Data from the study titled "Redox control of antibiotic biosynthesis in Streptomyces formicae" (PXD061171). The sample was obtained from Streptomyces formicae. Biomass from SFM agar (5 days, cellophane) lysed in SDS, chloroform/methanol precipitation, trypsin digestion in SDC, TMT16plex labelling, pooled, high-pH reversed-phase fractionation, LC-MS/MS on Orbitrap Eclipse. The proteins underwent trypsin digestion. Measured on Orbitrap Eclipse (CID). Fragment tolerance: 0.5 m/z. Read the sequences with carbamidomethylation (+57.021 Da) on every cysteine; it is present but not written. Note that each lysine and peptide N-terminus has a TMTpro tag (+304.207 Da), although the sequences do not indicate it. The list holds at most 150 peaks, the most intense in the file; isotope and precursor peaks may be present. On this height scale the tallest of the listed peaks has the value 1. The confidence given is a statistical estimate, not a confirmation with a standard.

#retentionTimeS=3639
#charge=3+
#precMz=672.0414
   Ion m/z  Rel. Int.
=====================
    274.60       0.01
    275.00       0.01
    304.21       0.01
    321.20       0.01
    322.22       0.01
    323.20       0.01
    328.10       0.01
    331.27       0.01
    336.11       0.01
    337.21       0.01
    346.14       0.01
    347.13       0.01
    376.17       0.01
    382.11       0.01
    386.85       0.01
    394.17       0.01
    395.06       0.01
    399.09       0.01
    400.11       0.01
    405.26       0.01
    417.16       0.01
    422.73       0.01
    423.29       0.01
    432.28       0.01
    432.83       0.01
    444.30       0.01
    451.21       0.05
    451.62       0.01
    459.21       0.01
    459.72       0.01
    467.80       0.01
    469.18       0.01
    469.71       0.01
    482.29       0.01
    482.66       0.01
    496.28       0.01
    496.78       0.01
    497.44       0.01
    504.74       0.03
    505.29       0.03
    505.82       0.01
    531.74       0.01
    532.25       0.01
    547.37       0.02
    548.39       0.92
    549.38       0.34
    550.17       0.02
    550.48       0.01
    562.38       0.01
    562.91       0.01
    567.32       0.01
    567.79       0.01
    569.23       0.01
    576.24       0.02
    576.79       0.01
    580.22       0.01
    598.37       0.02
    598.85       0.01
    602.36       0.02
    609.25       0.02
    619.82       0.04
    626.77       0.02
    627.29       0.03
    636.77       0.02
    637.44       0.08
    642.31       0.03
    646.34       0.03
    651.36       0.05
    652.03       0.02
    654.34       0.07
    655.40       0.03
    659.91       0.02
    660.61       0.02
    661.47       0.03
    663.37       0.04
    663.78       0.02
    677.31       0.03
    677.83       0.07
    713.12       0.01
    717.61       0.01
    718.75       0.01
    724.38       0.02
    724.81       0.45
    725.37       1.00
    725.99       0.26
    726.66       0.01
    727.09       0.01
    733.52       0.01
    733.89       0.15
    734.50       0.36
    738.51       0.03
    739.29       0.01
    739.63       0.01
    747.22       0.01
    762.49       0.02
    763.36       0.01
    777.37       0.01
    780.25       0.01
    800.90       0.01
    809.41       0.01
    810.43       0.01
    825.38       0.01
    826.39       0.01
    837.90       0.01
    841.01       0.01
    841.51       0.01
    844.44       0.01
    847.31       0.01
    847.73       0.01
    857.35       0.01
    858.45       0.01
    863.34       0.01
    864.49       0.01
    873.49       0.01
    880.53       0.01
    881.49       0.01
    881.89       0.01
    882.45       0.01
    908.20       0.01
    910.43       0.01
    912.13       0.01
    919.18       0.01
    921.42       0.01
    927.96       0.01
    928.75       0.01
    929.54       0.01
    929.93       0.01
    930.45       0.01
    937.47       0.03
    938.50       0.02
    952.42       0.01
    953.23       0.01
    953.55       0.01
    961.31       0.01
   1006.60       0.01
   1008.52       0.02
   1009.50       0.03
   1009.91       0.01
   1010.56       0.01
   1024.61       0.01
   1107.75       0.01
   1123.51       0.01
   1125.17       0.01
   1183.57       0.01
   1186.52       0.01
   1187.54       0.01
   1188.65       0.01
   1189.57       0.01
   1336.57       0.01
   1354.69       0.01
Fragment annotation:
ion	m/z
y2+	548.39
b11-H2O++	724.81
y2+ isotope	549.38
b11++	733.89
y1+	451.21
b10++	677.31
y3+	661.47
b7++	504.74
b6+	937.47
b7+	1008.52
b9++	626.77
y4+	762.49
b6+ isotope	938.50
y4+ isotope	763.36
Proposed sequence: AYAQAQADETLPK
P(correct): 0.99
Matched intensity: 40%
Cleavages seen: 6 of 12
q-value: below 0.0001
Neutral mass: 2013.102 Da
Order not shown by the fragments: A1-Q6, D8-E9